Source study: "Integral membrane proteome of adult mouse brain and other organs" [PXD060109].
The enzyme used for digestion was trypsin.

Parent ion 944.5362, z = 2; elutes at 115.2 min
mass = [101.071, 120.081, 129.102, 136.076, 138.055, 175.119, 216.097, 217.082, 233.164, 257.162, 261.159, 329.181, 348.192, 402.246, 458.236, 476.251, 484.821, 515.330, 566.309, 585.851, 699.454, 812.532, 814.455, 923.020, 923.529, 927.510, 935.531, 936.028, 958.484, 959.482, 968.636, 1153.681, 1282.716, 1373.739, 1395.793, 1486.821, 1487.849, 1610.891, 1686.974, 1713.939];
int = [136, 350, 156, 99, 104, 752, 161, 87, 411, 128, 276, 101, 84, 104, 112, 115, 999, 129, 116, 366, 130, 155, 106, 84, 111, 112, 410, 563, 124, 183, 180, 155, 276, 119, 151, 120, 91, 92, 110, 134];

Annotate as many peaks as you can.
175.119 is y1, 402.246 is y3, 515.330 is y4, 699.454 is y6, 812.532 is y7, 968.636 is y8, 484.821 is y8++, 585.851 is y10++, 814.455 is y14++, 261.159 is b2, 348.192 is b3, 476.251 is b4, 1373.739 is b12, 1486.821 is b13, 1713.939 is b15, 257.162 is y2-NH3, 1153.681 is y10-NH3, 1282.716 is y11-NH3, 1395.793 is y12-NH3, 1610.891 is y14-NH3, 458.236 is b4-H2O, 233.164 is a2, 935.531 is p-H2O++, 936.028 is p-NH3++, 216.097 is int. SQ, 217.082 is int. ES, 329.181 is int. LSQ, 101.071 is imm Q, 120.081 is imm F

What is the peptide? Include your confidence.
FLSQIESDRLALLQVR 99%

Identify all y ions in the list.
y1, y3, y4, y6, y7, y8, y10 and y14.

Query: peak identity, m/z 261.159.
That's b2 at m/z 261.159, in other words the first 2 residues (FL), charge 1+.

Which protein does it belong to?
Hexokinase HKDC1 (Hkdc1, Q91W97), residues 783 to 798; it is shared, with other genes numbering 1.

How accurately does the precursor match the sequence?
Since the calculated m/z is 944.5362, the error works out to 0.0 ppm.